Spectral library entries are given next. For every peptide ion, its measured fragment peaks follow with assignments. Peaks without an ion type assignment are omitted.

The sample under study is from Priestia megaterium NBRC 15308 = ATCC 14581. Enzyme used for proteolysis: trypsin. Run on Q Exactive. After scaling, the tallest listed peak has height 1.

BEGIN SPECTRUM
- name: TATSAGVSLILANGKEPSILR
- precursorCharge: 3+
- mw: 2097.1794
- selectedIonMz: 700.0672
"Mass","I(rel)","assignment"
"145.0971","0.57","a(2)"
"171.0763","0.15","internal TS-H2O"
"173.0919","0.41","b(2)"
"173.1278","0.06","internal SL-CO"
"175.1189","0.21","y(1)"
"183.1114","0.04","internal SL-H2O"
"186.1231","0.04","internal GK"
"189.0862","0.04","internal TS"
"201.1227","0.11","internal SL"
"226.1182","0.11","internal GVS-H2O"
"228.1335","0.07","internal AGV"
"244.1288","0.08","internal GVS"
"288.2016","0.05","y(2)"
"296.1966","0.08","internal SLI-H2O"
"314.2065","0.08","internal SLI"
"542.8007","0.05","y(10)(2+)"
"568.3502","0.05","y(5)-NH3"
"585.3718","1.00","y(5)"
"714.4127","0.18","y(6)"
"755.9495","0.13","y(14)(2+)"
"833.9999","0.07","y(16)(2+)"
"842.5047","0.04","y(7)"
"883.4827","0.03","b(10)-H2O"
"899.5298","0.37","y(8)"
"996.5388","0.09","y(9)-NH3"
"1013.5716","0.45","y(9)"
"1067.5842","0.10","y(10)-NH3"
"1084.6118","0.80","y(10)"
"1197.7006","0.80","y(11)"
"1310.7719","0.23","y(12)"
"1510.9004","0.07","y(14)"
END SPECTRUM
P(correct): 99%

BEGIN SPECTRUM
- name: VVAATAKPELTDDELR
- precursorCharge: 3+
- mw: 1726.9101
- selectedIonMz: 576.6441
"Mass","I(rel)","assignment"
"143.0813","0.05","internal AA"
"143.1174","0.03","internal VA-CO"
"155.0812","0.04","internal AT-H2O"
"158.0921","0.03","y(1)-NH3"
"171.1125","0.04","internal VA"
"171.1489","0.80","a(2)"
"173.0919","0.02","internal AT"
"175.1188","0.18","y(1)"
"199.1075","0.04","internal PE-CO"
"199.1439","0.31","b(2)"
"200.1385","0.13","internal AK"
"226.1182","0.27","internal AAT-H2O"
"227.1020","0.06","internal PE"
"242.1496","0.02","internal VAA"
"244.1290","0.12","internal AAT"
"270.1790","0.07","b(3)"
"288.2029","0.23","y(2)"
"340.1873","0.04","internal PEL"
"417.2451","0.17","y(3)"
"532.2726","0.21","y(4)"
"647.2984","0.03","y(5)"
"748.3461","0.05","y(6)"
"861.4279","0.13","y(7)"
"990.4656","0.03","y(8)"
"1069.5187","0.03","y(9)-H2O"
"1070.5068","0.02","y(9)-NH3"
"1087.5255","1.00","y(9)"
"1215.6180","0.05","y(10)"
"1529.7810","0.03","y(14)"
END SPECTRUM
P(correct): 99%

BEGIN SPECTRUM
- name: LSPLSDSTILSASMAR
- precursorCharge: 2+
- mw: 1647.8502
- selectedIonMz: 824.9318
"Mass","I(rel)","assignment"
"158.0951","0.09","y(1)-NH3"
"175.1186","0.54","y(1)"
"183.1490","1.00","internal PL-CO"
"185.0924","0.10","internal SP"
"201.1224","0.10","b(2)"
"211.1440","0.35","internal PL"
"246.1577","0.10","y(2)"
"280.1659","0.24","b(3)-H2O"
"298.1753","0.17","b(3)"
"413.2025","0.32","internal PLSD"
"535.2679","0.15","y(5)"
"622.2955","0.42","y(6)"
"735.3813","0.62","y(7)"
"783.3903","0.07","b(8)-H2O"
"848.4702","0.31","y(8)"
"949.5103","0.30","y(9)"
"1036.5464","0.44","y(10)"
"1151.5730","0.20","y(11)"
"1238.6034","0.81","y(12)"
END SPECTRUM
P(correct): 99%